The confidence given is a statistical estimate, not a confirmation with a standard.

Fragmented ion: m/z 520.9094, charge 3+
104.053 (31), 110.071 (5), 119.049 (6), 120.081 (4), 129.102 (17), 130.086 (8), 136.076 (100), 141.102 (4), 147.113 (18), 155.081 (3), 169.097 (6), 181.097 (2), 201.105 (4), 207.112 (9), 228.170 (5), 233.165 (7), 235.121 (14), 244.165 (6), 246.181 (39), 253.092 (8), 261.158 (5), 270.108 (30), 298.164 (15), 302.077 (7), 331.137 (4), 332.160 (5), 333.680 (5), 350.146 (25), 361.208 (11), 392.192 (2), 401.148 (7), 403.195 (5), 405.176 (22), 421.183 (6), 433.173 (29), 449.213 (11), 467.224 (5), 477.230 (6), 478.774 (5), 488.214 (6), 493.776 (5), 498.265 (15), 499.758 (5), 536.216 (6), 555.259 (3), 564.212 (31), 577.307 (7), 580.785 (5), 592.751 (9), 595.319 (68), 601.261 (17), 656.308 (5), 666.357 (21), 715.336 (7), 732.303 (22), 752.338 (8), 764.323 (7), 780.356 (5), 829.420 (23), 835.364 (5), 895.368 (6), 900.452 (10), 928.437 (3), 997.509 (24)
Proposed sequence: MPGDYPAYAPHDVK (confident, 99%)
Mods: none | Formula: C71H101N17O21S | Calculated mass: 1559.7079 Da | Intensity explained: 82% | Cleavages seen: 11 of 13 | Source protein: Gamma-glutamyl-gamma-aminobutyrate hydrolase (BSQ49_08960, A0A3Q8CKM9) | Location: 19-32 | Organism: Liquorilactobacillus hordei | Neutral mass: 1559.706 Da
Annotated peaks: y1 (147.113) | y2 (246.181) | y3 (361.208) | y4 (498.265) | y5 (595.319) | y5++ (298.164) | y6 (666.357) | y6++ (333.680) | y7 (829.420) | y8 (900.452) | y9 (997.509) | y10++ (580.785) | y13++ (715.336) | y13+++ (477.230) | b4 (401.148) | b5 (564.212) | b7 (732.303) | b8 (895.368) | y1-H2O (129.102) | y1-NH3 (130.086) | y2-H2O (228.170) | y5-H2O (577.307) | a2 (201.105) | a5 (536.216) | int PA-CO (141.102) | int PG (155.081) | int PA (169.097) | int PH (235.121) | int HD (253.092) | int PGD (270.108) | int YPA (332.160) | int PHD (350.146) | int PAYA (403.195) | int APHD (421.183) | int PGDY (433.173) | int PHDV (449.213) | int PGDYPA (601.261) | M immonium (104.053) | H immonium (110.071) | Y immonium (136.076)

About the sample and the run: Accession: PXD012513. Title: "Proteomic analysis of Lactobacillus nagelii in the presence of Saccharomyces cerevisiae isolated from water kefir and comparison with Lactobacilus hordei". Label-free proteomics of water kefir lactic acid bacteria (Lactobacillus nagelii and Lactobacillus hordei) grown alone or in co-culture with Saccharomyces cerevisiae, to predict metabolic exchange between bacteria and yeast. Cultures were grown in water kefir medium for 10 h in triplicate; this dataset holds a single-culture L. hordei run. The sample: organism: Liquorilactobacillus hordei; strain: TMW 1.1822; material: whole culture cells; treatment: none (single culture); time: 10 hour; medium: water kefir medium. The digest was prepared with trypsin. Run on Q Exactive HF, fragmented with HCD.